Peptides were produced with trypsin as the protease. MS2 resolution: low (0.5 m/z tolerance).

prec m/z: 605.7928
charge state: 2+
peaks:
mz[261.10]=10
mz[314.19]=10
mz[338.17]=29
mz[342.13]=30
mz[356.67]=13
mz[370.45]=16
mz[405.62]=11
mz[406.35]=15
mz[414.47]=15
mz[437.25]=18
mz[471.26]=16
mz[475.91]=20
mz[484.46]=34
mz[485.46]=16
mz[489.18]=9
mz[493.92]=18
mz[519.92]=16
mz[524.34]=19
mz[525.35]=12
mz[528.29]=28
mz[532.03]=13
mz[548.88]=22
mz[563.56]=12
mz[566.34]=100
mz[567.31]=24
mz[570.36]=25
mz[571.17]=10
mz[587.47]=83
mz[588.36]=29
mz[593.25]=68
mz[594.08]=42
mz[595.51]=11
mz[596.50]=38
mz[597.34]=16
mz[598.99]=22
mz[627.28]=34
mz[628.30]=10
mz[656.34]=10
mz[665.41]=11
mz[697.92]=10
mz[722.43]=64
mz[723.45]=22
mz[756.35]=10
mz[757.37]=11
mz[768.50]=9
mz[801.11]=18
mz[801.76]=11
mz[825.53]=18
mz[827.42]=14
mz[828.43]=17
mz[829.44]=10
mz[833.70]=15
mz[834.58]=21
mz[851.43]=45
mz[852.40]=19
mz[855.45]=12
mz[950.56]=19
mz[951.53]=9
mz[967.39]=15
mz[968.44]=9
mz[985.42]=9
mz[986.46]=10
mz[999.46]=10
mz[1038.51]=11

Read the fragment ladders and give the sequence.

Taking the precursor at m/z 605.7928 with its charge of 2+, we get a neutral mass of 1209.571 Da.

y fragments, read from the C-terminus, starting with one water and one proton (19.018):
y2 338.17: +319.15 = perhaps R + Y (order unknown)
y3 437.25: +99.08 = V
y4 566.34: +129.09 = E
y5 665.41: +99.07 = V
y6 722.43: +57.02 = G
y7 851.43: +129.00 = E
y8 950.56: +99.13 = V
From the final y ion to the whole peptide (MH+): 260.02 = perhaps E + M, or F + L/I, or L/I + M(+15.99), or P + Y (order unknown)

b-ion ladder, read starting at the N-terminus, from a single proton (1.007):
b2 261.10: +260.09 = perhaps E + M, or F + L/I, or L/I + M(+15.99), or P + Y (order unknown)
b4 489.18: +228.08 = perhaps D + L/I, or E + V, or M + P, or N + N (order unknown)

From these steps alone: {260.09}VEGVEV{319.15}.

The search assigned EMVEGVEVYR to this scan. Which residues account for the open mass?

260.09 Da is EM, whose residues add up to 260.083.
319.15 Da is YR, whose residues add up to 319.164.
Calculated mass 1209.570 Da; observed 1209.571 Da.

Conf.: 0.99
Explained peaks: 261.10 -> b_2; 338.17 -> y_2; 342.13 -> b_3-H2O; 437.25 -> y_3; 471.26 -> b_4-H2O; 475.91 -> y_8²⁺; 489.18 -> b_4; 528.29 -> b_5-H2O; 566.34 -> y_4; 567.31 -> y_4 13C; 596.50 -> precursor-H2O²⁺; 627.28 -> b_6-H2O; 628.30 -> b_6-H2O 13C; 665.41 -> y_5; 722.43 -> y_6; 723.45 -> y_6 13C; 756.35 -> b_7-H2O; 851.43 -> y_7; 852.40 -> y_7 13C; 855.45 -> b_8-H2O; 950.56 -> y_8; 951.53 -> y_8 13C